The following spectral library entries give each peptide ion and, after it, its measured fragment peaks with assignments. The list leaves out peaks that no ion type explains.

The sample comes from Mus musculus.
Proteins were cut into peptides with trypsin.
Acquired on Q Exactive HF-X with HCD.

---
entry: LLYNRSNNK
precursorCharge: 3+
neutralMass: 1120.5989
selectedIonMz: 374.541
mzs: [84.08,86.10,87.06,129.10,130.09,136.08,147.11,199.18,227.18,244.13,261.15,358.17,366.69,439.71,448.22,496.25,504.76,715.35,732.38,878.41,895.44]
intensities: [20,100,3,33,11,48,12,39,5,3,4,3,5,10,50,4,26,8,8,2,4]
assignment: ["Imm-K-17","Imm-L/I","Imm-N","y1-18","y1-17","Imm-Y","y1","a2","b2","y2-17","y2","y3-17","y6^2+","y7-17^2+","y7^2+","y8-17^2+","y8^2+","y6-17","y6","y7-17","y7"]
Certainty: 0.99

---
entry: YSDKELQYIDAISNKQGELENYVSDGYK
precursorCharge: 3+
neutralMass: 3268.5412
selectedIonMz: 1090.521
mzs: [367.20,569.26,623.27,668.32,736.35,864.41,915.93,945.43,999.48,1007.99,1008.49,1027.48,1065.51,1074.46,1084.51,1140.56,1187.56,1203.60,1255.59,1267.59,1324.16,1373.63,1388.69,1439.69,1484.67,1501.69,1830.87]
intensities: [77,62,66,29,55,55,40,36,32,31,63,34,31,43,36,42,51,45,30,28,33,100,37,49,38,57,31]
assignment: ["y3","y5","b5","y6","b6","b7","y16^2+","y8","y18-17^2+","y18^2+","y18^2+ 13C","b8","y19^2+","y9","precursor-18^3+","b9","y10","y21^2+","b10","y22^2+","y23^2+","y12","y24^2+","b12","y13-17","y13","y16"]
Certainty: 0.99

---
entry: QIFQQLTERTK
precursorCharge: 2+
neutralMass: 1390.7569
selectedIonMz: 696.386
mzs: [120.08,129.10,214.15,242.15,575.81,634.35,687.38,687.88,747.43,875.50,1003.55,1150.62]
intensities: [52,47,81,32,27,37,89,100,33,38,33,61]
assignment: ["Imm-F","y1-18","a2","b2","y9^2+","y5","precursor-18^2+","precursor-17^2+","y6","y7","y8","y9"]
Certainty: 0.99